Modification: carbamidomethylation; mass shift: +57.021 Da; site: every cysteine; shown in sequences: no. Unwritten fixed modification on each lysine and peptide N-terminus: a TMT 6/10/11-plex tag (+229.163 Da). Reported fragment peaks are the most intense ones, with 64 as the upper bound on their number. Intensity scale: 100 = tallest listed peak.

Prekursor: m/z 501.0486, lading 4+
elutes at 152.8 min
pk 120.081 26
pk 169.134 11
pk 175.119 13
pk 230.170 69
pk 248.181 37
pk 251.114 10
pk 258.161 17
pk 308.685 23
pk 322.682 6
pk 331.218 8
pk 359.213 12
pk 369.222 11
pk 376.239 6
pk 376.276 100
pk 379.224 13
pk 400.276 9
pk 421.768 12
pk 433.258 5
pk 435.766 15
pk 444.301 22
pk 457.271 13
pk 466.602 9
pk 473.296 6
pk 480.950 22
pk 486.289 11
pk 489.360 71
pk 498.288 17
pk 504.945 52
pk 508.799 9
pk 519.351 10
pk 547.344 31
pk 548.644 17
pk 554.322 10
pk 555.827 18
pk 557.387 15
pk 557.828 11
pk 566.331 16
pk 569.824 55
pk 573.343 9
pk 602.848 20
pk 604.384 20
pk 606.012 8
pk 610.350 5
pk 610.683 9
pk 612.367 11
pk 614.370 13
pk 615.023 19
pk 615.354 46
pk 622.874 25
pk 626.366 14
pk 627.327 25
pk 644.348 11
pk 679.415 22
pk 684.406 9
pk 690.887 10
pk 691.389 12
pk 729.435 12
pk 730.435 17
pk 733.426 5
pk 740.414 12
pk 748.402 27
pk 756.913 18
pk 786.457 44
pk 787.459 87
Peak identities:
- y1, 376.28
- y2, 489.36
- y3, 604.38
- y4, 733.43
- y7^2, 566.33
- y8^2, 622.87
- y9^2, 679.42
- b1, 359.21
- b2^2, 258.16
- b3^2, 322.68
- b4^2, 379.22
- b5^2, 435.77
- b9^3, 466.60
- b10^2, 756.91
- b10^3, 504.95
- b2-17, 498.29
- b3-17, 627.33
- b4-17, 740.41
- b7-17^2, 569.82
- b8-17^2, 626.37
- b9-17^2, 690.89
- b10-17^2, 748.40
- a1, 331.22
- intact tag, 230.17
- b9-17^2 isotope, 691.39
Plausible peptides:
* ERELIERLEDLK, probability 99%
Mods: only the fixed ones; Formula: C82[13C]8H155N21[15N]2O27; Monoisotopic mass: 2000.1672 Da; Matched intensity: 49%; Cleavages seen: 9 of 11; Protein match: Calcium uniporter protein, mitochondrial (MCU, Q8NE86); Location: 200-211; Protein's organism: Homo sapiens

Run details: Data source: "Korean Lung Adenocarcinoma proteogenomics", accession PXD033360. Sample source (organism): Homo sapiens. Protease for the digest: trypsin. Acquisition details: instrument Q Exactive, fragmentation HCD.